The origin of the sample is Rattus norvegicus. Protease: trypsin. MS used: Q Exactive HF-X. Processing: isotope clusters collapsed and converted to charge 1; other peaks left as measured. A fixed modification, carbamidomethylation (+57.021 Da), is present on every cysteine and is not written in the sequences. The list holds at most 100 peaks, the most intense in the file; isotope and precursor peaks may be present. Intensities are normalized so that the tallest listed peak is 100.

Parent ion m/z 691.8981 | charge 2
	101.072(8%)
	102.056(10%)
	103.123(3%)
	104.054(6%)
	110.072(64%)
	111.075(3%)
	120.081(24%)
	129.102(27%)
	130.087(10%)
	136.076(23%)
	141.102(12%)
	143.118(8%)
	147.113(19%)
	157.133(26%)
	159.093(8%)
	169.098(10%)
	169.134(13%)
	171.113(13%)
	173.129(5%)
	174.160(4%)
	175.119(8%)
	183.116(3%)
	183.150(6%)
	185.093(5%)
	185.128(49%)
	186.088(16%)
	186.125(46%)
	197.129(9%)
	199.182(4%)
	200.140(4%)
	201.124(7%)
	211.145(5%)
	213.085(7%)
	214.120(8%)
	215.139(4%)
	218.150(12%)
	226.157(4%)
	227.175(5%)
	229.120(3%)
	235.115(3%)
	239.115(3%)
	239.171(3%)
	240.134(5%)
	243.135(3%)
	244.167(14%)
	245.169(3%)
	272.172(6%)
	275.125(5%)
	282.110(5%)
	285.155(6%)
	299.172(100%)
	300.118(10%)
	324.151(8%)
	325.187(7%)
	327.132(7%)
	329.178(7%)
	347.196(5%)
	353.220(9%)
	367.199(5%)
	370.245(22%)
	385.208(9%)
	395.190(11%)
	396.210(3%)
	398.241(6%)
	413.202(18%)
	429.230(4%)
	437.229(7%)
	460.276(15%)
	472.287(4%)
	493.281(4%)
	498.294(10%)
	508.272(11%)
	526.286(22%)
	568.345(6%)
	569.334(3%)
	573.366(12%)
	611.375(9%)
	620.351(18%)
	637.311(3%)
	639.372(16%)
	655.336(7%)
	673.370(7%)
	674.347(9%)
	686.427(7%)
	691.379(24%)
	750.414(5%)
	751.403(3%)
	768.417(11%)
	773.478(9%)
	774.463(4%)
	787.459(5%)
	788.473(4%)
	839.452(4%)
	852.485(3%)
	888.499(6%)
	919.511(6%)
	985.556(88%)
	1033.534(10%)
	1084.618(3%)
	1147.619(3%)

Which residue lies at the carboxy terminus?
K, that is, lysine.

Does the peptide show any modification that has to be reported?
Negative.

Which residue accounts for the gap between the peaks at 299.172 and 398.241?
Measured gap 99.069 versus residue mass 99.068: a match to valine (V).

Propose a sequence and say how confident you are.
LANVPDSILLEAK - near certain

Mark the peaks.
- b3, 299.172
- y9, 985.556
- b2, 185.128
- y1-H2O, 129.102
- a2, 157.133
- internal PDSIL, 526.286
- a4, 370.245
- y1, 147.113
- internal PDSI, 413.202
- internal PDSILL, 639.372
- y4, 460.276
- y5, 573.366
- y2, 218.150
- y1-NH3, 130.087
- internal PDS, 300.118
- imm(E), 102.056
- y7, 773.478
- y2-NH3, 201.124
- y3-H2O, 329.178
- b4, 398.241
- internal ANV, 285.155
- y8, 888.499
- y3, 347.196
- internal PDS-H2O, 282.110
- y9++, 493.281
- y2-H2O, 200.140
- y10, 1084.618

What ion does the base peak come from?
That peak, m/z 299.172, is b3: the first 3 residues (LAN), charge 1+.

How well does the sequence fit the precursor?
Calculation gives m/z 691.8981, hence an error of 0.0 ppm.